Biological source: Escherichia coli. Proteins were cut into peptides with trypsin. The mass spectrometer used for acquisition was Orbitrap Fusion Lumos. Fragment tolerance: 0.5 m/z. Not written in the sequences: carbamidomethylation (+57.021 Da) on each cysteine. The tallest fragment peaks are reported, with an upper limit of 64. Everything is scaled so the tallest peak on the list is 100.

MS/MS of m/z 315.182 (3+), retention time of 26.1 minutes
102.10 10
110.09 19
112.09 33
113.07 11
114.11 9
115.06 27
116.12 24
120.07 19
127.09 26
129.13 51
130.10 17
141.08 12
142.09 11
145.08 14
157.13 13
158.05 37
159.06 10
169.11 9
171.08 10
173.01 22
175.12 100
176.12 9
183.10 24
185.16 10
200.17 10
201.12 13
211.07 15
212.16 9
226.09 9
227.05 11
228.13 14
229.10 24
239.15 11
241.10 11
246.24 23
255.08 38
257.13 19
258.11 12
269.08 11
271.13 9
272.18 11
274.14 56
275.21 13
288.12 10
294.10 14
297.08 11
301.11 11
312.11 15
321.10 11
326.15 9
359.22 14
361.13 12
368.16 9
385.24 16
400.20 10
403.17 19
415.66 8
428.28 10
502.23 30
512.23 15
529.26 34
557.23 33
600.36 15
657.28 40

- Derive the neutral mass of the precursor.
  (m/z − 1.00728) × 3 = 942.524 Da.

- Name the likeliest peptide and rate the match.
  LGDRVEVR 0.90 / DINGQLKR 0.05

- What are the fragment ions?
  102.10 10 ?
110.09 19 ?
112.09 33 ?
113.07 11 ?
114.11 9 ?
115.06 27 ?
116.12 24 ?
120.07 19 ?
127.09 26 ?
129.13 51 ?
130.10 17 ?
141.08 12 ?
142.09 11 ?
145.08 14 ?
157.13 13 ?
158.05 37 ?
159.06 10 ?
169.11 9 ?
171.08 10 b2
173.01 22 ?
175.12 100 y1
176.12 9 ?
183.10 24 ?
185.16 10 ?
200.17 10 ?
201.12 13 ?
211.07 15 ?
212.16 9 ?
226.09 9 ?
227.05 11 ?
228.13 14 ?
229.10 24 ?
239.15 11 ?
241.10 11 ?
246.24 23 ?
255.08 38 ?
257.13 19 ?
258.11 12 ?
269.08 11 ?
271.13 9 b5²⁺
272.18 11 ?
274.14 56 y2
275.21 13 ?
288.12 10 ?
294.10 14 ?
297.08 11 ?
301.11 11 ?
312.11 15 ?
321.10 11 ?
326.15 9 ?
359.22 14 ?
361.13 12 ?
368.16 9 ?
385.24 16 b7²⁺ or y3-H2O
400.20 10 ?
403.17 19 y3
415.66 8 y7²⁺
428.28 10 ?
502.23 30 y4
512.23 15 ?
529.26 34 ?
557.23 33 ?
600.36 15 ?
657.28 40 ?

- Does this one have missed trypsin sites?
  The enzyme failed to cut after R4, giving a count of 1.

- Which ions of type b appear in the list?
  b2 and b5.

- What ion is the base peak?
  m/z 175.12 is y1: the last residue (R), charge 1+.

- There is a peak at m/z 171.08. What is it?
  Peak m/z 171.08 -> b2: the first 2 residues (LG), charge 1+.